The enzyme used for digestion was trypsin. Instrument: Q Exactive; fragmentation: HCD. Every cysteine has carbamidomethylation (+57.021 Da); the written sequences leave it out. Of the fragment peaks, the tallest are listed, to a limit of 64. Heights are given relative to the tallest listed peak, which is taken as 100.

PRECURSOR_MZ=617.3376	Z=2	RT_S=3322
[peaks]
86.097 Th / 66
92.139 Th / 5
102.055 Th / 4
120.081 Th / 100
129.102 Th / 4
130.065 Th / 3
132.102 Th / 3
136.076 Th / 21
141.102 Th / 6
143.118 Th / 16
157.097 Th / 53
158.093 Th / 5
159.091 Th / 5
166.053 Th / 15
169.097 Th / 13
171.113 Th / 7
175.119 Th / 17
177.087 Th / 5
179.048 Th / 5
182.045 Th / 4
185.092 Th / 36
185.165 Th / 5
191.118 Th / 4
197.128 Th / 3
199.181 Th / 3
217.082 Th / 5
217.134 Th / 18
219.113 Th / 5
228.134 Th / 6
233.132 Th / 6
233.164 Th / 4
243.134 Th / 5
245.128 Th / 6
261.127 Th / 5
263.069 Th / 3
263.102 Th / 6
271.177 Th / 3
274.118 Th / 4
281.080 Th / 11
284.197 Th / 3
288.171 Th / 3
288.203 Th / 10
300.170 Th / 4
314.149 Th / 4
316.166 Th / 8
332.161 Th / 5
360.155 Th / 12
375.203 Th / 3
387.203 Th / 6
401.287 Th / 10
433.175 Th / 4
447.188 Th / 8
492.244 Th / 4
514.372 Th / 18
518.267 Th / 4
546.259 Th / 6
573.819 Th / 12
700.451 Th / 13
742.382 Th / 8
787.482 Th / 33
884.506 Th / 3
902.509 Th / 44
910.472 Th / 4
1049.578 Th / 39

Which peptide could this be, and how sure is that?
SPFDSWLILR (prob. 0.99)

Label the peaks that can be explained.
86.097 -> immonium L/I, 120.081 -> immonium F, 157.097 -> a2+, 158.093 -> y1-NH3+, 159.091 -> immonium W, 175.119 -> y1+, 185.092 -> b2+, 217.134 -> internal PF-CO, 245.128 -> internal PF, 263.102 -> internal FD, 271.177 -> y2-NH3+, 274.118 -> internal SW, 288.203 -> y2+, 300.170 -> internal WL, 314.149 -> b3-H2O+, 332.161 -> b3+, 360.155 -> internal PFD, 387.203 -> internal SWL, 401.287 -> y3+, 447.188 -> b4+, 514.372 -> y4+, 573.819 -> y9++, 700.451 -> y5+, 787.482 -> y6+, 884.506 -> y7-H2O+, 902.509 -> y7+, 1049.578 -> y8+

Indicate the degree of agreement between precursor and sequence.
Using the theoretical m/z of 617.3350, one obtains an error of +4.3 ppm.